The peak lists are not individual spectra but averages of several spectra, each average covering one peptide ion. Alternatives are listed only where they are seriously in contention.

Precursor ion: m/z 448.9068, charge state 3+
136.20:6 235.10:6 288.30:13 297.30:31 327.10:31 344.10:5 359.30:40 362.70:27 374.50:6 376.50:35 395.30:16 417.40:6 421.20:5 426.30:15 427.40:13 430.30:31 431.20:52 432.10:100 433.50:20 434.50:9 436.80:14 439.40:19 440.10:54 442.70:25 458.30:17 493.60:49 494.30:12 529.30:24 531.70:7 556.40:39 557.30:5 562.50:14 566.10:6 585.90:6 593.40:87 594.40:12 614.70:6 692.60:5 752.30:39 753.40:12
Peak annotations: 288.30 = y2 +LR | 359.30 = y3 +A | 430.30 = y4 +A | 593.40 = y5 +Y | 297.30 = y5 2+ | 692.60 = y6 +V | 395.30 = y7 2+ +P | 556.40 = b5 | 327.10 = b6 2+ +P | 752.30 = b7 +V | 376.50 = b7 2+ | 458.30 = b8 2+ +Y | 493.60 = b9 2+ +A | 529.30 = b10 2+ +A | 585.90 = b11 2+ +L | 136.20 = Imm-Y | 557.30 = b5 13C | 594.40 = y5 13C | 753.40 = b7 13C
Peptide: HVDFGPVYAALR (0.99)
Modified residues: none
Taxon: Schizosaccharomyces pombe

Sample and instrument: The material is from Schizosaccharomyces pombe. Fragmented using CID. Low-resolution MS/MS; allow 0.5 m/z on fragment masses.